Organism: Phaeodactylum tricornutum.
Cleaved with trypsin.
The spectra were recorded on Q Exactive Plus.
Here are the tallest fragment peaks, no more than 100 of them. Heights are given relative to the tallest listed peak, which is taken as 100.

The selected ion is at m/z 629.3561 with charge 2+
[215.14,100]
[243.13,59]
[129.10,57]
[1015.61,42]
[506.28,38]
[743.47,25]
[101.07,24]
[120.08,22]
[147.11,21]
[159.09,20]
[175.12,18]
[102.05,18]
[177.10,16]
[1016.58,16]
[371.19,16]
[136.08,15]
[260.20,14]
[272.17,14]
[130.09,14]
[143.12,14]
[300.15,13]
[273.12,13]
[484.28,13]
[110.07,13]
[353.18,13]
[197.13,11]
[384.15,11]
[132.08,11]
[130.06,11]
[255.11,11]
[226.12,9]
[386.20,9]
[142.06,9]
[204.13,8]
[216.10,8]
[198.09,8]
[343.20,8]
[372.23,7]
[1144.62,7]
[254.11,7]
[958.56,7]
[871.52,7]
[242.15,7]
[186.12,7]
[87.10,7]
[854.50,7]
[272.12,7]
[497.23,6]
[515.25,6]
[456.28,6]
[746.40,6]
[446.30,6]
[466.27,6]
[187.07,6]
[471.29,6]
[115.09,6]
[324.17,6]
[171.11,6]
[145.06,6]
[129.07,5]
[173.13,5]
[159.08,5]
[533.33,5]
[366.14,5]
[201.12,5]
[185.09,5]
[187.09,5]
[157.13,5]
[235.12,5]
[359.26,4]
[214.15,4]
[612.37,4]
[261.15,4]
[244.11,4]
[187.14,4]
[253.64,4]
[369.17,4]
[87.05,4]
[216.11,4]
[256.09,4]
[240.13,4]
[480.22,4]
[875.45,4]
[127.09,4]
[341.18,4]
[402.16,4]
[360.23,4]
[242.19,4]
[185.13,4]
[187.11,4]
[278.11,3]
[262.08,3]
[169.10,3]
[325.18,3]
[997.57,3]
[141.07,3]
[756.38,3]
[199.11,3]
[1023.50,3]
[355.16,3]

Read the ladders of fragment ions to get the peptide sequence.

The precursor appears at m/z 629.3561 with charge 2+; its neutral mass is 1256.698 Da.

The y series is read from the C-terminus and starts from water plus a proton (19.018):
y1 147.11: +128.09 = K
y2 260.20: +113.09 = L/I
y3 359.26: +99.06 = V
y4 446.30: +87.04 = S
y5 533.33: +87.03 = S
y7 743.47: +210.14 = possibly L/I + P (order not shown)
y8 871.52: +128.05 = Q
y9 958.56: +87.04 = S
y 1144.62: +186.06 = possibly W, or A + D, or E + G (order not shown)
Intact peptide (MH+) less the final y ion: 113.08 = L/I

Stepping through the b ions from the N-terminus, beginning from a proton (1.007):
b2 243.13: +242.12 = possibly E + L/I, or K + N (order not shown)
b3 300.15: +57.02 = G
b5 515.25: +215.10 = possibly N + T, or Q + S (order not shown)

b 243.13 plus y 1144.62 differs from the neutral mass plus two protons by 129.04 = E

What the steps support is LEGSQ[gap 210.14]SSVLK; they leave the rest open. L stands for leucine or isoleucine, which have the same mass.

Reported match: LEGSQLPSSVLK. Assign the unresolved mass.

LP weighs 210.137, for the gap of 210.14.
Peptide mass: 1256.698 Da (calculated).

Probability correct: 99%
Identified fragments: 101.07: immonium Q | 102.05: immonium E | 129.10: y1-H2O+ | 130.09: y1-NH3+ | 147.11: y1+ | 215.14: a2+ | 242.19: y2-H2O+ | 243.13: b2+ | 254.11: internal PSS-H2O | 255.11: internal GSQ-H2O | 260.20: y2+ | 272.12: internal PSS | 273.12: internal GSQ | 300.15: b3+ | 359.26: y3+ | 369.17: b4-H2O+ | 371.19: internal PSSV | 386.20: internal GSQL | 402.16: internal EGSQ | 446.30: y4+ | 484.28: internal PSSVL | 497.23: b5-H2O+ | 515.25: b5+ | 533.33: y5+ | 612.37: y6-H2O+ | 743.47: y7+ | 854.50: y8-NH3+ | 871.52: y8+ | 958.56: y9+ | 997.57: y10-H2O+ | 1144.62: y11+